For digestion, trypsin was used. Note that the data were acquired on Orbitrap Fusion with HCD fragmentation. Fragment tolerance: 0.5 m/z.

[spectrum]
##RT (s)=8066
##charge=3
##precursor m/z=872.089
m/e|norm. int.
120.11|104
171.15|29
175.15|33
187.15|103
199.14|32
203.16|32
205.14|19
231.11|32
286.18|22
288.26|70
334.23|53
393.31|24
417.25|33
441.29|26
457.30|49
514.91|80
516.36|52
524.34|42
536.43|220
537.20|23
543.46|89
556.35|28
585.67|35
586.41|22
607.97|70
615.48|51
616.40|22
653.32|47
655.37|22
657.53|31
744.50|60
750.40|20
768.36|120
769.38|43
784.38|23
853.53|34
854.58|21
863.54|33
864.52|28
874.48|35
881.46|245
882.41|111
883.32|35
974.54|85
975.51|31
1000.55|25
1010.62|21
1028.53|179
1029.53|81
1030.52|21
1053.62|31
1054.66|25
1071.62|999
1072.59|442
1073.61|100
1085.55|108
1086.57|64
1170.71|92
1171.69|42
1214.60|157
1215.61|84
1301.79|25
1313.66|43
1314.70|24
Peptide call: [Formyl]-LHNMEDLFGEVMVPTEEVVEIR
ID confidence: fairly high, 85%
Next best: none
Modified residues: formylation on the N-terminus; Elemental formula: C114H180N28O38S2; Theoretical neutral mass: 2613.2455 Da; Explained intensity: 82%; Cleavages seen: 18 of 21; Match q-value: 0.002; Measured neutral mass: 2613.245 Da; Order taken from the database: L1-N3, T15-E16
Assignments: 120.11 is imm(F); 175.15 is y1; 288.26 is y2; 393.31 is b3; 417.25 is y3; 441.29 is b7 2+; 514.91 is b8 2+; 516.36 is y4; 524.34 is b4; 536.43 is y9 2+; 543.46 is b9 2+; 607.97 is b10 2+; 615.48 is y5; 616.40 is y5 M+1; 653.32 is b5; 657.53 is b11 2+; 744.50 is y6; 750.40 is b6-H2O; 768.36 is b6; 769.38 is b6 M+1; 881.46 is b7; 882.41 is b7 M+1; 974.54 is y8; 975.51 is y8 M+1; 1028.53 is b8; 1029.53 is b8 M+1; 1053.62 is y9-H2O; 1071.62 is y9; 1072.59 is y9 M+1; 1085.55 is b9; 1086.57 is b9 M+1; 1170.71 is y10; 1171.69 is y10 M+1; 1214.60 is b10; 1215.61 is b10 M+1; 1301.79 is y11; 1313.66 is b11; 1314.70 is b11 M+1